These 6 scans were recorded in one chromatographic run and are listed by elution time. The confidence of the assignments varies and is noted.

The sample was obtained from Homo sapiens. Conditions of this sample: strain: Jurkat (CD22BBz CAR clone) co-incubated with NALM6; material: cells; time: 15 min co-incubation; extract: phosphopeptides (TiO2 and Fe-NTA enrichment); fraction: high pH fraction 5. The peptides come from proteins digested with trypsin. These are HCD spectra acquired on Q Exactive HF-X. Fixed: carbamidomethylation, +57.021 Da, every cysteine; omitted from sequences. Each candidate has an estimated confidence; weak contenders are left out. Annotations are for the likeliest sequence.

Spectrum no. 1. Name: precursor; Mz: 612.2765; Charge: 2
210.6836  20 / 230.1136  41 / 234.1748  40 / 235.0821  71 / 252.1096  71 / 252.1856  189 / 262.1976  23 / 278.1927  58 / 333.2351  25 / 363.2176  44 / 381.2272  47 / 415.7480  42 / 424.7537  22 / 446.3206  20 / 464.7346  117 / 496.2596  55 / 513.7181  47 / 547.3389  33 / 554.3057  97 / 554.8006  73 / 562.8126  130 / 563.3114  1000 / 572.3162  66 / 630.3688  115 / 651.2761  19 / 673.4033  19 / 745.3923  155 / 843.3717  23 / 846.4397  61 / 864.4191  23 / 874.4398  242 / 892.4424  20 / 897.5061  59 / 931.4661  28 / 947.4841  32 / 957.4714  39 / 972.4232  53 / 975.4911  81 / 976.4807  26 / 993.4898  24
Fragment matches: 547.3389 y5, 972.4232 y8 +PM(ox)T(ph), 252.1096 b2 +NH, 630.3688 y6-H3PO4, 235.0821 b2-NH3
Potential peptides:
1. NHPM(ox)T(ph)PEAVK(+4): 45%

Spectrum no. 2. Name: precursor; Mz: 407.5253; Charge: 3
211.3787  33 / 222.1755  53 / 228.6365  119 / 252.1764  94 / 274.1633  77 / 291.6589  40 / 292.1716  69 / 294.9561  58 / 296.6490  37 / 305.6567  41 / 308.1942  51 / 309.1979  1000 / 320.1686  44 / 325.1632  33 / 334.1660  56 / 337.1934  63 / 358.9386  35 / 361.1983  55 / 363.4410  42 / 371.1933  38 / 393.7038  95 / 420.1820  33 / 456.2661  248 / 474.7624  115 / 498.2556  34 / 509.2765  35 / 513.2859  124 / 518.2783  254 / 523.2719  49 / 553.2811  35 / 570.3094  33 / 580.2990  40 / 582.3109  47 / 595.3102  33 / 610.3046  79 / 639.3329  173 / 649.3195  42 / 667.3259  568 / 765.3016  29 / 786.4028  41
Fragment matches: 252.1764 y2 +AR(+6), 309.1979 y3 +G, 456.2661 y4 +F, 228.6365 y4++, 513.2859 y5 +G, 570.3094 y6 +G, 337.1934 b3 +SSR(+6), 765.3016 b7, 292.1716 y3-NH3, 639.3329 y7-H3PO4, 786.4028 y8-H3PO4, 393.7038 y8-H3PO4++, 474.7624 y9-H3PO4++, 518.2783 y10-H3PO4++, 320.1686 b3-NH3, 553.2811 b5-H3PO4, 610.3046 b6-H3PO4, 305.6567 b6-H3PO4++, 667.3259 b7-H3PO4, 334.1660 b7-H3PO4++
Potential peptides:
1. SSR(+6)FS(ph)GGFGAR(+6): 99%
Precursor error: +0.2 ppm
Stretches of unproven order: S1-R3, F4-S5, A10-R11

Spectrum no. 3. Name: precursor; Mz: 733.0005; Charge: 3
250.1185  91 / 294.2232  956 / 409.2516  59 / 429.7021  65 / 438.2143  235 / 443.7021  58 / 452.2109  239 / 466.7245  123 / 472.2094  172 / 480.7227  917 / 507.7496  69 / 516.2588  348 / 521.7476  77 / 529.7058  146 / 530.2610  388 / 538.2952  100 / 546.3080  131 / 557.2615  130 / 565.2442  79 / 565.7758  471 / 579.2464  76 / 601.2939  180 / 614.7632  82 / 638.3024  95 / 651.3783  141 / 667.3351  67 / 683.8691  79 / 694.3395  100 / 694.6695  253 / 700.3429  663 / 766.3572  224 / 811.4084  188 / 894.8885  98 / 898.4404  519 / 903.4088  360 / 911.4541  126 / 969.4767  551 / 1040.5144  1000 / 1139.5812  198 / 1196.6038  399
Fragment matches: 294.2232 y2 +LR(+6), 409.2516 y3 +D, 538.2952 y4 +E, 651.3783 y5 +L, 811.4084 y6 +C, 898.4404 y7 +S, 969.4767 y8 +A, 1040.5144 y9 +A, 1139.5812 y10 +V, 1196.6038 y11 +G, 667.3351 y12++ +H, 529.7058 b8++, 579.2464 b9++ +V, 614.7632 b10++ +A, 911.4541 y16-H3PO4++, 638.3024 b5-H3PO4, 766.3572 b6-H3PO4, 903.4088 b7-H3PO4, 452.2109 b7-H3PO4++, 480.7227 b8-H3PO4++, 530.2610 b9-H3PO4++, 565.7758 b10-H3PO4++, 601.2939 b11-H3PO4++, 250.1185 a2, 700.3429 prec-H3PO4+++
Potential peptides:
1. NYS(ph)R(+6)EQHGVAASCLEDLR(+6): 99%
Precursor error: -1.1 ppm
Stretches of unproven order: N1-Q6, L17-R18

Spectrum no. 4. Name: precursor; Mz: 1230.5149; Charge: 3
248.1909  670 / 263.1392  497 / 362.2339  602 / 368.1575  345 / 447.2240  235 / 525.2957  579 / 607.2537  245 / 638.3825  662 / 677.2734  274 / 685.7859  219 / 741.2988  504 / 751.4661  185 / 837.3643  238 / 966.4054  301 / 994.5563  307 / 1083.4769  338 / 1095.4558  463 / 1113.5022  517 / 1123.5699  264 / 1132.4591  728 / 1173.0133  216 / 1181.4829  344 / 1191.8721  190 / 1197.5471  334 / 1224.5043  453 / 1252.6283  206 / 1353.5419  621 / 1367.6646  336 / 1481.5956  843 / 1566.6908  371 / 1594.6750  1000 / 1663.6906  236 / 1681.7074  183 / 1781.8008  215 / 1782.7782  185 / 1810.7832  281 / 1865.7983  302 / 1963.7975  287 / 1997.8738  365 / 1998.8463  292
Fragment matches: 248.1909 y2 +PK(+4), 362.2339 y3 +N, 525.2957 y4 +Y, 638.3825 y5 +I, 751.4661 y6 +I, 994.5563 y8 +NE, 1252.6283 y10 +EE, 1367.6646 y11 +D, 1663.6906 y13 +S(ph)E, 837.3643 b7, 966.4054 b8 +E, 1095.4558 b9 +E, 1224.5043 b10 +E, 1353.5419 b11 +E, 677.2734 b11++, 1481.5956 b12 +Q, 741.2988 b12++, 1594.6750 b13 +I, 1681.7074 b14 +S, 1810.7832 b15 +E, 1781.8008 y15-H3PO4, 1997.8738 y17-H3PO4, 1566.6908 a13
Potential peptides:
1. TGEER(+6)EEEEEEQISESES(ph)EDEENEIIYNPK(+4): 65%
2. TGEER(+6)EEEEEEQISES(ph)ESEDEENEIIYNPK(+4): 35%
Same sequence; the site is what is uncertain.

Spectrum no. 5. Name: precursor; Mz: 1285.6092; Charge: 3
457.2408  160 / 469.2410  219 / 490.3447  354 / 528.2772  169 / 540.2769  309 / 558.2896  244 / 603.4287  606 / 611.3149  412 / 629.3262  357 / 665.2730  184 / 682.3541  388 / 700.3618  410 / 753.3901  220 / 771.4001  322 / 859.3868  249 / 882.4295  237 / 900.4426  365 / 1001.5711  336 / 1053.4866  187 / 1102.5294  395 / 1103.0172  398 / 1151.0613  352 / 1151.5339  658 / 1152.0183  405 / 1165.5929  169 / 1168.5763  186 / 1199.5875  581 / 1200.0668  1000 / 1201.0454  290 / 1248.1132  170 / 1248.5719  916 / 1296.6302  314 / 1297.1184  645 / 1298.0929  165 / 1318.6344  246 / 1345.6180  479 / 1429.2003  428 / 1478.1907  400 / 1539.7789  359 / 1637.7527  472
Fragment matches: 490.3447 y4, 603.4287 y5 +L, 1001.5711 y9, 1168.5763 y10 +S(ph), 1637.7527 y14, 1248.5719 y22++, 1345.6180 y24++ +PP, 1478.1907 y27++ +PPA, 558.2896 b7, 629.3262 b8 +A, 700.3618 b9 +A, 771.4001 b10 +A, 900.4426 b11 +E, 1165.5929 b14 +PPA, 1539.7789 y14-H3PO4, 1102.5294 y20-H3PO4++, 1151.0613 y21-H3PO4++, 1199.5875 y22-H3PO4++, 1248.1132 y23-H3PO4++, 1296.6302 y24-H3PO4++, 1429.2003 y27-H3PO4++, 469.2410 b6-H2O, 540.2769 b7-H2O, 611.3149 b8-H2O, 682.3541 b9-H2O, 753.3901 b10-H2O, 882.4295 b11-H2O
Potential peptides:
1. TAATAAAAAAEPPAPPPPPPPEEDPEQDS(ph)GPEDLPLVR(+6): 90%
Precursor error: +0.7 ppm
Stretches of unproven order: T1-A7, P12-A14, P17-D24, P25-D28, G30-D33, P35-R38

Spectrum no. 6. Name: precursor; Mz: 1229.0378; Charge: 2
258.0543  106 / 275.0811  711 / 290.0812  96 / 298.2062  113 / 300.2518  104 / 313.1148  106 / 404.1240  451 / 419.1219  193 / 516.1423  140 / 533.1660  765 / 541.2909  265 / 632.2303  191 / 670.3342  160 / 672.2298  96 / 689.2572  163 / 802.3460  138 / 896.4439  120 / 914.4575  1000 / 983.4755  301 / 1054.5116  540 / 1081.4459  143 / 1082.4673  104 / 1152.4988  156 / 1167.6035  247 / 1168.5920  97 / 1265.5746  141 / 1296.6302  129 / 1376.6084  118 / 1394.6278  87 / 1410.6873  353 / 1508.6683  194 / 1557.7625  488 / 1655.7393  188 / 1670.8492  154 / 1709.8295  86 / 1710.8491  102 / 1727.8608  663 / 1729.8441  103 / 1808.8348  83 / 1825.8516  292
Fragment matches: 298.2062 y2 +FK(+4), 541.2909 y4 +NE, 670.3342 y5 +E, 914.4575 y7 +PF, 1081.4459 y8 +S(ph), 1152.4988 y9 +A, 1265.5746 y10 +L, 1394.6278 y11 +E, 1508.6683 y12 +N, 1655.7393 y13 +F, 1825.8516 y15 +GL, 275.0811 b2 +NC, 404.1240 b3 +E, 533.1660 b4 +E, 632.2303 b5 +V, 689.2572 b6 +G, 802.3460 b7 +L, 1376.6084 b12, 896.4439 y7-H2O, 983.4755 y8-H3PO4, 1054.5116 y9-H3PO4, 1167.6035 y10-H3PO4, 1296.6302 y11-H3PO4, 1410.6873 y12-H3PO4, 1557.7625 y13-H3PO4, 1670.8492 y14-H3PO4, 1727.8608 y15-H3PO4, 1808.8348 y15-NH3, 258.0543 b2-NH3, 516.1423 b4-NH3, 672.2298 b6-NH3, 290.0812 int CE, 419.1219 int CEE
Potential peptides:
1. NCEEVGLFNELAS(ph)PFENEFK(+4): 99%
Precursor error: +2.7 ppm
Stretches of unproven order: N1-C2, P14-F15, N17-E18, F19-K20